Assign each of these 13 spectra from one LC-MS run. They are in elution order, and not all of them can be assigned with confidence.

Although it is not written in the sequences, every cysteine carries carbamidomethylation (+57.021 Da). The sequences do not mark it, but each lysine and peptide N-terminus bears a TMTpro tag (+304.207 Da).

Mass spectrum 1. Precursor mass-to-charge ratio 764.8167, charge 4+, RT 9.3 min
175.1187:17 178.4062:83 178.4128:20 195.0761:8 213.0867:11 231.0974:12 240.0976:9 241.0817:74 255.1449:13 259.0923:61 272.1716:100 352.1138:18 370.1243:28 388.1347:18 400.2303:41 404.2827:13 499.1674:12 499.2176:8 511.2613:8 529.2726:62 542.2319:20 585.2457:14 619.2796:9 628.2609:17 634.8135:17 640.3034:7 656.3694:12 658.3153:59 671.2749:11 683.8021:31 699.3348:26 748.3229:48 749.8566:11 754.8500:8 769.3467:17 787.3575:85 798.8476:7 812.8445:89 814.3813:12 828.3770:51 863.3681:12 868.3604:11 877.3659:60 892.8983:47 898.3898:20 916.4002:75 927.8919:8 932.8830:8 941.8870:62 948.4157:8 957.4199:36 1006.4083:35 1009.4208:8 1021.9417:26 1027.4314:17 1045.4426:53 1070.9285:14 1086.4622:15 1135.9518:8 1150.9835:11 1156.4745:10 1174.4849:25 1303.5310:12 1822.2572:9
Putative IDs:
#1 VHDRS(ph)EEEEEEEEEEEEEQPR | good, 95%
Bond coverage: 16 of 20 | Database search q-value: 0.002
Matched peaks: y1 at 175.12; int EE-CO at 231.10; int EE-H2O at 241.08; y2-NH3 at 255.14; int EE at 259.09; y2 at 272.17; int EEE-H2O at 370.12; int EEE at 388.13; y3 at 400.23; b1 at 404.28; b9+++ at 499.22; y4-H2O at 511.26; y4 at 529.27; b10+++ at 542.23; b11+++ at 585.25; b7++ at 619.28; b12+++ at 628.26; b8-H3PO4++ at 634.81; y5-H2O at 640.30; b3 at 656.37; y5 at 658.32; b13+++ at 671.27; b8++ at 683.80; b9-H3PO4++ at 699.33; b9++ at 748.32; y6-H2O at 769.35; y6 at 787.36; b10++ at 812.84; b11-H3PO4++ at 828.38; b11-H2O++ at 868.36; b11++ at 877.37; b12-H3PO4++ at 892.90; y7-H2O at 898.39; y7 at 916.40; b12-H2O++ at 932.88; b12++ at 941.89; b13-H3PO4++ at 957.42; b13++ at 1006.41; b14-H3PO4++ at 1021.94; y8-H2O at 1027.43; y8 at 1045.44; b14++ at 1070.93; b15-H3PO4++ at 1086.46; b16-H3PO4++ at 1150.98; y9-H2O at 1156.47; y9 at 1174.48; y10 at 1303.53

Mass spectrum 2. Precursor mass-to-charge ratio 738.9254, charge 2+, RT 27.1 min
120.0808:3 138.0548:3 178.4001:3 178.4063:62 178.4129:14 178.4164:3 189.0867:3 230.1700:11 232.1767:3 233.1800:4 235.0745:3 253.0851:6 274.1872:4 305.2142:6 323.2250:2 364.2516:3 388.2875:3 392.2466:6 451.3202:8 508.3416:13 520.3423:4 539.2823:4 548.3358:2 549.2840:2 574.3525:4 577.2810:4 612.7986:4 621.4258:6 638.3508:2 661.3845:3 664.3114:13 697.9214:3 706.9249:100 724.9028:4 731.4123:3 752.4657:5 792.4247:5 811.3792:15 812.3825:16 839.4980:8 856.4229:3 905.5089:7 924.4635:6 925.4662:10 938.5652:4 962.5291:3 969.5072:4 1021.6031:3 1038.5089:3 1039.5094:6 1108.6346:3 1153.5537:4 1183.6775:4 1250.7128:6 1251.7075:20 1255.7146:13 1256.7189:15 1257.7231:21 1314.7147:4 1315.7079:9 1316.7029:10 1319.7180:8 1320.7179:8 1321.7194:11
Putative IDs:
#1 SM(ox)VSMLGK | good, 90%
Bond coverage: 7 of 7 | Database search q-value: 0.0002 | Peptide ends: one end was not made by the enzyme
Matched peaks: intact tag at 305.21; a1 at 364.25; b1 at 392.25; y1 at 451.32; y2 at 508.34; b2 at 539.28; b3-CH4SO at 574.35; y3 at 621.43; b3 at 638.35; b4-CH4SO at 661.38; precursor-CH4SO++ at 706.92; y4 at 752.47; b5-CH4SO at 792.42; y5 at 839.50; b5 at 856.42; b6-CH4SO at 905.51; y6 at 938.57; b7-CH4SO at 962.53; b6 at 969.51; y7-CH4SO at 1021.60

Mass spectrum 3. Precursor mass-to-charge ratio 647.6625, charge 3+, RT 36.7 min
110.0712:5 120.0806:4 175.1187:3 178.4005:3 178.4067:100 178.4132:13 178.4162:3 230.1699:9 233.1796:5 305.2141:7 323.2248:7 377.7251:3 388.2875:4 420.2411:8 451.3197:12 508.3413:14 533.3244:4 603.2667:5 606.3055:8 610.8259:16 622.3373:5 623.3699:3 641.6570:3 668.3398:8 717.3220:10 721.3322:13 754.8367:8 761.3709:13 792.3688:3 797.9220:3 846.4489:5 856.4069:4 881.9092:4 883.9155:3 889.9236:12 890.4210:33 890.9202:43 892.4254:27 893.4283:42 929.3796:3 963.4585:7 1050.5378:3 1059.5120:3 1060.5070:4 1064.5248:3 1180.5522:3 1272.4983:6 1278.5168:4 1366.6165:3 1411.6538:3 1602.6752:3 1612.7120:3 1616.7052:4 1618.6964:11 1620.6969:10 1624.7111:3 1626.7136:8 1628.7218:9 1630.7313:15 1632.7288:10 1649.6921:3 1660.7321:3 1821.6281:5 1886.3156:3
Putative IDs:
#1 DADDAVYELDGK and a sodium ion in place of a proton (+21.982 Da), position not fixed by the fragments | good, 90%
Matched peaks: intact tag at 305.21; b1 at 420.24; y1 at 451.32; y2 at 508.34; b3 at 606.31; y8++ at 610.83; y3 at 623.37; precursor-H2O+++ at 641.66; y9++ at 668.34; b4 at 721.33; y11++ at 761.37; b5 at 792.37; y6 at 1050.54

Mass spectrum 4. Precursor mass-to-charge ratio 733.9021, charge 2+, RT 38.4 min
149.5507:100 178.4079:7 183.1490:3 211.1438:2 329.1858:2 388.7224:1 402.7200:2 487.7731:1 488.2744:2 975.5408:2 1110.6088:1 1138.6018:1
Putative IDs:
#1 HSQFIGYPIT | speculative, 30%
#2 HSQFLGYPIT | speculative, 30%
#3 another sequence or form | tentative, 40%
Matched peaks, assuming the first: b6++ at 487.77

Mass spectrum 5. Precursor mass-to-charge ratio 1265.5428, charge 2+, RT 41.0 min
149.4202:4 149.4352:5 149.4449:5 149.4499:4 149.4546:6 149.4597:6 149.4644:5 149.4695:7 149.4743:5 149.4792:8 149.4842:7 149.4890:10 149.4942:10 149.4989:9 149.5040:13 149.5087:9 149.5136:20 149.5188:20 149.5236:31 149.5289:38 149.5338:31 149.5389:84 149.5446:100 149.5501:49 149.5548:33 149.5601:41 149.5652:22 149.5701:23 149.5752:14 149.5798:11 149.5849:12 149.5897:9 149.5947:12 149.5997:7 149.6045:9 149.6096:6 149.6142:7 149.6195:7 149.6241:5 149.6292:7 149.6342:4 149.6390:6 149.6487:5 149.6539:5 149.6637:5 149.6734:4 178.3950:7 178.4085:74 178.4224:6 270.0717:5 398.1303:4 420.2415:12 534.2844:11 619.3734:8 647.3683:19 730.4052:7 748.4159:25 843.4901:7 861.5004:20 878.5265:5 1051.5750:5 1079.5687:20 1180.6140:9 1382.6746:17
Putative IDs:
#1 DNLTLW(diox)TSDQQDDDGGEGNN | tentative, 40%
#2 another sequence or form | tentative, 60%
Matched peaks: b1 at 420.24; b2 at 534.28; a3 at 619.37; b3 at 647.37; b4-H2O at 730.41; b4 at 748.42; b5-H2O at 843.49; b5 at 861.50; a6 at 1051.58; b6 at 1079.57; b7 at 1180.61; b9 at 1382.67

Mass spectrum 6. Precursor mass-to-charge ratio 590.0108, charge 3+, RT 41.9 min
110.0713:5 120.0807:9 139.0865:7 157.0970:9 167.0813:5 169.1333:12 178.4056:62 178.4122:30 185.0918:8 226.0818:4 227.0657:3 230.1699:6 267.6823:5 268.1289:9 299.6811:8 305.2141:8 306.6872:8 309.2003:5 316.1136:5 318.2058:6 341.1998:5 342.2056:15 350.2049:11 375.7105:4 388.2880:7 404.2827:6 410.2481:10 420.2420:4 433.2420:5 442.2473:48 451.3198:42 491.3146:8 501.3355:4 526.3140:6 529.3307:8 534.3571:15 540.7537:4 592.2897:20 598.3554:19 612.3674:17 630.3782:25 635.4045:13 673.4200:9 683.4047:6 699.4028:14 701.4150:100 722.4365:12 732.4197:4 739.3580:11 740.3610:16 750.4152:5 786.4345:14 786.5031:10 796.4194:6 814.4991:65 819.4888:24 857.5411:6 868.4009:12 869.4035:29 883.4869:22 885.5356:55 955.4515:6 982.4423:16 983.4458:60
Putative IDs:
#1 E(-h2o)ITALAPSTM(ox)K | fair, 70%
#2 EIT(-h2o)ALAPSTM(ox)K | speculative, 15%
Matched peaks, assuming the first: int PS-CO at 157.10; int PS-H2O at 167.08; int PS at 185.09; y2-CH4SO++ at 267.68; y2++ at 299.68; intact tag at 305.21; y3-CH4SO++ at 318.21; y3-H2O++ at 341.20; y3++ at 350.20; y5-CH4SO++ at 410.25; y5-H2O++ at 433.24; y5++ at 442.25; y1 at 451.32; a2 at 501.34; b2 at 529.33; y2-CH4SO at 534.36; y2 at 598.36; b3-H2O at 612.37; b3 at 630.38; y3-CH4SO at 635.40; a4 at 673.42; b4-H2O at 683.40; y3 at 699.40; b4 at 701.42; y4-CH4SO at 722.44; y4 at 786.43; a5 at 786.50; b5 at 814.50; y5-CH4SO at 819.49; a6 at 857.54; y5 at 883.49; b6 at 885.54

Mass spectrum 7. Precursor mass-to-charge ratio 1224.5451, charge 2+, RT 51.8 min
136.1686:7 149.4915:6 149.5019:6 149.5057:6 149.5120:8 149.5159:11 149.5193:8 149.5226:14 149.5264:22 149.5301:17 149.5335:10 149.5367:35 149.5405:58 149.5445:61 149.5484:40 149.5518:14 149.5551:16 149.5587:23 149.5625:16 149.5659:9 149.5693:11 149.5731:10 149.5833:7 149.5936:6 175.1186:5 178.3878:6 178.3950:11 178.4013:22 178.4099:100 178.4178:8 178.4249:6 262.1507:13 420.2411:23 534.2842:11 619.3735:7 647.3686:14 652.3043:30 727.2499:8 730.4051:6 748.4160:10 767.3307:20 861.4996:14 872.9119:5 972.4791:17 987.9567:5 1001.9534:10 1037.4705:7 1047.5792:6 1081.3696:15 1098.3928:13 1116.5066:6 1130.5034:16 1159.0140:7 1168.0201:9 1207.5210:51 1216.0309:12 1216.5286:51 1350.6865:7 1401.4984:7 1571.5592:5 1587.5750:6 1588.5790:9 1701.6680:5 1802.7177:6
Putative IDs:
#1 DNLTLWTSDQQDEEAGEGN, carrying a sodium ion in place of a proton (+21.982 Da) at an undetermined site | tentative, 40%
#2 another sequence or form | tentative, 60%
Matched peaks: b1 at 420.24; b2 at 534.28; a3 at 619.37; b3 at 647.37; y7 at 727.25; b4-H2O at 730.41; b4 at 748.42; b5 at 861.50; b6 at 1047.58; y10-NH3 at 1081.37; y10 at 1098.39; precursor-NH3++ at 1216.03; b9 at 1350.69; y13 at 1401.50; y14 at 1587.58; y14 13C at 1588.58

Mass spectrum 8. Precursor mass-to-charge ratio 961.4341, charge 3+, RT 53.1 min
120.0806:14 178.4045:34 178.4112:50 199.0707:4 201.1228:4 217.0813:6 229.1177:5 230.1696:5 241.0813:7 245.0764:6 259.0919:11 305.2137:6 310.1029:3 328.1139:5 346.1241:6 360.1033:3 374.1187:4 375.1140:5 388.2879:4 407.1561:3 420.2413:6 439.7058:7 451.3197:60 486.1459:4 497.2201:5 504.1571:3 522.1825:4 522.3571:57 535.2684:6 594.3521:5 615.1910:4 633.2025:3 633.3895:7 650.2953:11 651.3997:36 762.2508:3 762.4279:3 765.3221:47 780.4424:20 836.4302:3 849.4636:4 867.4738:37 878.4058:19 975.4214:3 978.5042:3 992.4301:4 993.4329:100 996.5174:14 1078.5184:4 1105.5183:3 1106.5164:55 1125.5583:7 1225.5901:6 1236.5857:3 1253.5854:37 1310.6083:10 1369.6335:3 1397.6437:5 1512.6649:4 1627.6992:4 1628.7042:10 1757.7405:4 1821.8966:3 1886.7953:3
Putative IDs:
#1 DDDDIDLFGSDDEEESEEAK isolated at M+1 | firm, 99%
Bond coverage: 19 of 19 | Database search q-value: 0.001
Matched peaks: immonium F at 120.08; int ES-H2O at 199.07; int DI-CO at 201.12; int ES at 217.08; int DI at 229.12; int EE-H2O at 241.08; int DE at 245.08; int EE at 259.09; intact tag at 305.21; int EES-H2O at 328.11; int EES at 346.12; int DDE at 360.10; int DEE at 374.12; int GSDD at 375.11; int FGSD at 407.16; b1 at 420.24; y1 at 451.32; y2 at 522.36; b2 at 535.27; y3-H2O at 633.39; b3 at 650.30; y3 at 651.40; y4-H2O at 762.43; b4 at 765.32; y4 at 780.44; y5-H2O at 849.46; y5 at 867.47; b5 at 878.41; b6-H2O at 975.42; y6-H2O at 978.50; b6 at 993.43; y6 at 996.52; a7 at 1078.52; b7 at 1106.52; y7 at 1125.56; a8 at 1225.59; y8-H2O at 1236.59; b8 at 1253.59; b9 at 1310.61; y9 at 1369.63; b10 at 1397.64; b11 at 1512.66; b12 at 1627.70; y12 at 1628.70

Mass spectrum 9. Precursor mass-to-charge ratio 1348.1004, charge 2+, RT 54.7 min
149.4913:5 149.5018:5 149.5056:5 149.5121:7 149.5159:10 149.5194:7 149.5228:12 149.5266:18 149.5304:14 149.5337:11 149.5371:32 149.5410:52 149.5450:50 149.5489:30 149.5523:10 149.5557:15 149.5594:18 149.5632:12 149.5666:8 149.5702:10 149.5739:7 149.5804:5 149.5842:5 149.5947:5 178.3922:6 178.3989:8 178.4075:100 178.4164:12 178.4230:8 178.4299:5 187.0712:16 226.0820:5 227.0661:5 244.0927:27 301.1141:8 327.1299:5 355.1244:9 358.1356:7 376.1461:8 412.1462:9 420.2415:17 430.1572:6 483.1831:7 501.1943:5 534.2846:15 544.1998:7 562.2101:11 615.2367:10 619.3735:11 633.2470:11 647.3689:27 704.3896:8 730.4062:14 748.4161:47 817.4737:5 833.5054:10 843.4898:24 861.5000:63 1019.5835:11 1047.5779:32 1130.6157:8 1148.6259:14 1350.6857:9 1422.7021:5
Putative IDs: unassigned

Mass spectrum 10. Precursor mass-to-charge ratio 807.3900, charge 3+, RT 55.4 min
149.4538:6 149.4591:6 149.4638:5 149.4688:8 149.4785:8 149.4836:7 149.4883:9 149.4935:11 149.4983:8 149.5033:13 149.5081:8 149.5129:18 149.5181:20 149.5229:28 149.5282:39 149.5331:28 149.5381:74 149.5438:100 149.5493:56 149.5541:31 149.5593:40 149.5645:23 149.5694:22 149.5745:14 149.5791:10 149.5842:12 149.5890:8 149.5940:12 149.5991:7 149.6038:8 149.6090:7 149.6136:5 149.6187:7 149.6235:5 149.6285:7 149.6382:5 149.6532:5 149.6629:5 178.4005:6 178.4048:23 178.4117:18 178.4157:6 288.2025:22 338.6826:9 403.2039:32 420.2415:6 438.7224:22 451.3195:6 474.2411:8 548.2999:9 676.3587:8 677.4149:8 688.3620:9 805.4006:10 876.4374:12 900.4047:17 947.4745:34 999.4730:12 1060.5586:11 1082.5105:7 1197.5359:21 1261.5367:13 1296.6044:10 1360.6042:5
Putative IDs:
#1 DQQEAALVDM(ox)VN(-nh3)DGVEDLR | fair, 75%
#2 another sequence or form | speculative, 25%
Matched peaks: y2 at 288.20; b1 at 420.24; b2 at 548.30; b3 at 676.36; y6 at 688.36; b4 at 805.40; b5 at 876.44; y8 at 900.40; b6 at 947.47; y9 at 999.47; b7 at 1060.56; y10-CH4SO at 1082.51; y11-CH4SO at 1197.54; y11 at 1261.54; y12-CH4SO at 1296.60; y12 at 1360.60

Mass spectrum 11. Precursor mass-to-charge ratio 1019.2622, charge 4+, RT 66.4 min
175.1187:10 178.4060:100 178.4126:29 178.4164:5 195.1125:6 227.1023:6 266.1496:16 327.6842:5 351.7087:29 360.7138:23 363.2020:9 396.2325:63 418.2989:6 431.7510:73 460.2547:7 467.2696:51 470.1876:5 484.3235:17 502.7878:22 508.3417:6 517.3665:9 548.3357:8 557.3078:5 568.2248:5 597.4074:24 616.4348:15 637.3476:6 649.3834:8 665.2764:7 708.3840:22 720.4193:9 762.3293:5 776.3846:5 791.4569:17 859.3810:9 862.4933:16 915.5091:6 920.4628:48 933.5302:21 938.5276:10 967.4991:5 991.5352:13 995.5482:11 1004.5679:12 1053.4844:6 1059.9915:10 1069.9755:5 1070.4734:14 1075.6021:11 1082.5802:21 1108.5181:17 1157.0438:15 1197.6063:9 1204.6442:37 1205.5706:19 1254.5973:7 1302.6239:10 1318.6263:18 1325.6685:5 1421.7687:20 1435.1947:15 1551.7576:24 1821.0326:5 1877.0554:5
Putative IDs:
#1 TAATAAAAAAEPPAPPPPPPPEEDPEQDSGPEDLPLVR isolated at M+1 | firm, 99%
Bond coverage: 23 of 37 | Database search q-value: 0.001
Matched peaks: y1 at 175.12; int PPA at 266.15; int PPAP at 363.20; int PPAPP at 460.25; int DPEQ at 470.19; y4 at 484.32; b3 at 548.34; int PPAPPP at 557.31; int PPEED at 568.22; y5 at 597.41; b4 at 649.38; int PPPEED at 665.28; b5 at 720.42; y14++ at 776.38; b6 at 791.46; b7 at 862.49; b8 at 933.53; y8 at 938.53; y9 at 995.55; b9 at 1004.57; y19++ at 1059.99; b10 at 1075.60; y10 at 1082.58; y20++ at 1108.52; y21++ at 1157.04; y11 at 1197.61; b11 at 1204.64; y22++ at 1205.57; y24++ at 1302.62; y12 at 1325.67; y27++ at 1435.19; y14 at 1551.76

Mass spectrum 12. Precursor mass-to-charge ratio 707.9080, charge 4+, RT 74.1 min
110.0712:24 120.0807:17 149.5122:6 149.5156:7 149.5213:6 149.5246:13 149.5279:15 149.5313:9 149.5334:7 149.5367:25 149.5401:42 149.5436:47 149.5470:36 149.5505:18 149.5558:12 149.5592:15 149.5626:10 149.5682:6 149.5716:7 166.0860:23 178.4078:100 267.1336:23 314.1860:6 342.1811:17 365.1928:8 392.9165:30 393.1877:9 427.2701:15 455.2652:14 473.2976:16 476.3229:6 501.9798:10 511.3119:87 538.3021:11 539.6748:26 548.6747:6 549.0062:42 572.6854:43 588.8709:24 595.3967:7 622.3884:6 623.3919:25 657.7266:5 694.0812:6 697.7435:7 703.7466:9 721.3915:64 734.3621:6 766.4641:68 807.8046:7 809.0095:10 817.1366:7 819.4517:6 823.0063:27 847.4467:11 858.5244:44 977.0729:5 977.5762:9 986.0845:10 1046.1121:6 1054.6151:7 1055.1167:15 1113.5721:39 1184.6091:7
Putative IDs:
#1 RKPADLQNLAPGTHPPFITF | firm, 99%
Bond coverage: 10 of 19 | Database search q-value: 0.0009 | Peptide ends: one end was not made by the enzyme
Matched peaks: immonium H at 110.07; immonium F at 120.08; y1 at 166.09; y2 at 267.13; int PPF at 342.18; b5+++ at 392.92; int PGTH at 393.19; int PPFI at 455.27; b7+++ at 473.30; b8+++ at 511.31; b9+++ at 549.01; b10+++ at 572.69; b5++ at 588.87; b13+++ at 657.73; y6 at 721.39; b8++ at 766.46; b17+++ at 817.14; b9++ at 823.01; b10++ at 858.52; b13-H2O++ at 977.07; b13-NH3++ at 977.58; b13++ at 986.08; b14++ at 1054.62; b14++ 13C at 1055.12; y10 at 1113.57; y11 at 1184.61

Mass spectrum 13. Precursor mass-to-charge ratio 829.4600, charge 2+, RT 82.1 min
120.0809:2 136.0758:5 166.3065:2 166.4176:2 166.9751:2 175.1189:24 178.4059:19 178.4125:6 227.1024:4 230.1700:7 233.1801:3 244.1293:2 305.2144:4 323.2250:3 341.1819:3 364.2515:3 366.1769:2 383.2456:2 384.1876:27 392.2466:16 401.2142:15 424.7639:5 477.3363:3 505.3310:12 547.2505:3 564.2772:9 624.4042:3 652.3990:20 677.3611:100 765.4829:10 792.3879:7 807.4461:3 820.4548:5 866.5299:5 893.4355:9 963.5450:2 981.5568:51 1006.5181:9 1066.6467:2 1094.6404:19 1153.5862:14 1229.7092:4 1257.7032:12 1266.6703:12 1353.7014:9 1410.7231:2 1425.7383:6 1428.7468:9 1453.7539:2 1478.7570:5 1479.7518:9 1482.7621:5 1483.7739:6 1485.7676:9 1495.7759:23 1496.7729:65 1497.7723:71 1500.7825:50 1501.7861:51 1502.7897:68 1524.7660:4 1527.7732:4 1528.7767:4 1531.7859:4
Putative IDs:
#1 SLFLTDLYPER | firm, 99%
Bond coverage: 9 of 10 | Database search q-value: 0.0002 | Peptide ends: one end was not made by the enzyme
Matched peaks: immonium F at 120.08; immonium Y at 136.08; y1 at 175.12; int PE at 227.10; intact tag at 305.21; a1 at 364.25; y3-NH3 at 384.19; b1 at 392.25; y3 at 401.21; a2 at 477.34; b2 at 505.33; y4-NH3 at 547.25; y4 at 564.28; a3 at 624.40; b3 at 652.40; y5 at 677.36; b4 at 765.48; y6 at 792.39; precursor-H2O++ at 820.45; b5 at 866.53; y7 at 893.44; b6-H2O at 963.55; b6 at 981.56; y8 at 1006.52; a7 at 1066.65; b7 at 1094.64; y9 at 1153.59; a8 at 1229.71; b8 at 1257.70; y10 at 1266.67

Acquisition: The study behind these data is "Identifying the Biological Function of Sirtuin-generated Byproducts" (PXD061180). The sample analysed here came from Homo sapiens. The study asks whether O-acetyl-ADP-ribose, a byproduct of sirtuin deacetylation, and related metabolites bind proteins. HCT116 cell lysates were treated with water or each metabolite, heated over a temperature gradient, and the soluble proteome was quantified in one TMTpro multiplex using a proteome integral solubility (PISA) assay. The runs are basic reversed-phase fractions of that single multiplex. Experimental condition: strain: HCT116; material: cell lysate; extract: soluble fraction after 48-58 °C heat gradient; multiplexed treatments: water control, O-acetyl-ADP-ribose, ADP-ribose, nicotinamide, NAD, AMP (1 mM each). The proteins were cleaved with trypsin. Fragmentation: HCD; instrument: Orbitrap Fusion Lumos.